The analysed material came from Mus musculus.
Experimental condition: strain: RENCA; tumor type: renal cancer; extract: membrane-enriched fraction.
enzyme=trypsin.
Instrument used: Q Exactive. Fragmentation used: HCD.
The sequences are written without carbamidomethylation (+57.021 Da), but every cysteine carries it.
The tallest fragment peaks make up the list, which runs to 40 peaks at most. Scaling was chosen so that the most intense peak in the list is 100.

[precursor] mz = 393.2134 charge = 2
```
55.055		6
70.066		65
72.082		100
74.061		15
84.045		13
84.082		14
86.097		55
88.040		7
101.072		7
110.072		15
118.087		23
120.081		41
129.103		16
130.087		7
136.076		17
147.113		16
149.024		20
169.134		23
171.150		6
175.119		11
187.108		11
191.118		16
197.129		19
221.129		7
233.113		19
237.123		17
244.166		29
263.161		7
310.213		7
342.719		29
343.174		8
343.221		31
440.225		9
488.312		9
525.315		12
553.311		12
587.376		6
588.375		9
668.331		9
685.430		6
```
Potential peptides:
- GREPIDV (prob. 0.95)
Chemical formula: C33H56N10O12
Error: +5.5 ppm
Share of listed intensity explained: 44%
Backbone bonds with an ion: 4 of 6
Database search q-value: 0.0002
Observed mass: 784.412 Da
Assignments: imm. P (70.07), imm. V (72.08), imm. E-H2O (84.05), imm. L/I (86.10), imm. D (88.04), y1+ (118.09), y2+ (233.11), b3+ (343.17), b4+ (440.23), a5+ (525.32), b5+ (553.31), b6+ (668.33)